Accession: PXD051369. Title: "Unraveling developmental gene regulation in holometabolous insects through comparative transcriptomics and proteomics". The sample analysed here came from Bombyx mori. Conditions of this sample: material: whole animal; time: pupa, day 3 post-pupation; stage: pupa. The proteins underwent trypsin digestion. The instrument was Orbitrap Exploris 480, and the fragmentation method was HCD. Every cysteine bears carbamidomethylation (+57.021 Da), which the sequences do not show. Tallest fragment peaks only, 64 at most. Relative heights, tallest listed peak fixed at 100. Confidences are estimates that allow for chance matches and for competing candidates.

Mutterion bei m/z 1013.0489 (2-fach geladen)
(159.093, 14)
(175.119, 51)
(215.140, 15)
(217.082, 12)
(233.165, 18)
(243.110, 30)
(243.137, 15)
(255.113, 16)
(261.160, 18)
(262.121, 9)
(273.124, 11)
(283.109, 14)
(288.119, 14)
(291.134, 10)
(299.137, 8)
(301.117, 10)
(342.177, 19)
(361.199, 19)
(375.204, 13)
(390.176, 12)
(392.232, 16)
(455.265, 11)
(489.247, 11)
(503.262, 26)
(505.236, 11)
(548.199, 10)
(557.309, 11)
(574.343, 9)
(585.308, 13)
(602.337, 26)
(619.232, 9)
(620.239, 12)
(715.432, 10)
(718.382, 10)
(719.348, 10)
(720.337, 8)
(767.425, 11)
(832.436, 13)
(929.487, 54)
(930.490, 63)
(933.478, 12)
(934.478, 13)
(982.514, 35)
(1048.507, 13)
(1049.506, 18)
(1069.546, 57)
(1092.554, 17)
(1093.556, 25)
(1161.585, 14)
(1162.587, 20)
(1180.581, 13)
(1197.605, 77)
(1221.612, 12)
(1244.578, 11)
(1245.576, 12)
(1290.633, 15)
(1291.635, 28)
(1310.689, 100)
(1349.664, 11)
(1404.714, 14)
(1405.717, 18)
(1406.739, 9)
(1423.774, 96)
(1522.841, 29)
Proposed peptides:
  LFNQVIIQSGSAFFAGGIR: 99%
Mods: none
Formula: C94H145N25O25
Theoretical neutral mass: 2024.0843 Da
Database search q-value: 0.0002
Fragment annotation:
- 175.119: y1
- 767.425: y7
- 982.514: y10
- 1069.546: y11
- 1197.605: y12
- 1310.689: y13
- 1423.774: y14
- 1522.841: y15
- 261.160: b2
- 375.204: b3
- 503.262: b4
- 602.337: b5
- 1180.581: y12-NH3
- 1406.739: y14-NH3
- 585.308: b5-NH3
- 233.165: a2
- 243.110: internal-NQ
- 262.121: internal-FN
- 342.177: internal-NQV
- 390.176: internal-FNQ
- 455.265: internal-NQVI
- 489.247: internal-FNQV